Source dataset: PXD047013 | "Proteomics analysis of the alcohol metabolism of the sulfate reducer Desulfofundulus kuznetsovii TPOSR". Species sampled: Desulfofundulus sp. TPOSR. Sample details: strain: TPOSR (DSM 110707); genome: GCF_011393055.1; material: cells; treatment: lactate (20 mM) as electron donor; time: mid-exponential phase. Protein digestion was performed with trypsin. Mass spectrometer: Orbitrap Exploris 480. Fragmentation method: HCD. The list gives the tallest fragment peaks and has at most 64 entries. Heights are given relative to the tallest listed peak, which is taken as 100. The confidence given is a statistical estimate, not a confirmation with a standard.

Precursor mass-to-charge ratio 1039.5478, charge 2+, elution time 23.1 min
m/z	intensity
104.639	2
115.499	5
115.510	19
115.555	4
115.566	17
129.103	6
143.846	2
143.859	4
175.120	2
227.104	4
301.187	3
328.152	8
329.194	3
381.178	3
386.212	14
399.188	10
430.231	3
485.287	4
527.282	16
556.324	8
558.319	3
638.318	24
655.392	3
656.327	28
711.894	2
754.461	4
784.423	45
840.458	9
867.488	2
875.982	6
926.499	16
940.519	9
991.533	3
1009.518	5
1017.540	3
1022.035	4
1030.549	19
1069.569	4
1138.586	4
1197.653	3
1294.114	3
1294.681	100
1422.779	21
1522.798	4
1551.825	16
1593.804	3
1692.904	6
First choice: PETAKEKPQEGEVVAVGPGR (0.99)
Calculated monoisotopic mass: 2077.0804 Da; Precursor mass error: +0.3 ppm; Explained intensity: 84%; Cleavages seen: 15 of 19; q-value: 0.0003
Annotation:
y1	175.120
y3	329.194
y4	386.212
y5	485.287
y6	556.324
y7	655.392
y8	754.461
y10	940.519
y11	1069.569
y13	1294.681
y14	1422.779
y14++	711.894
y15	1551.825
y16++	840.458
y17++	875.982
y18++	926.499
b2	227.104
b3	328.152
b4	399.188
b5	527.282
b6	656.327
b7	784.423
b9	1009.518
b10	1138.586
b14	1522.798
b15	1593.804
b16	1692.904
b4-H2O	381.178
b6-H2O	638.318
b9-H2O	991.533
parent-H2O++	1030.549
internal TAK	301.187
internal ETAK	430.231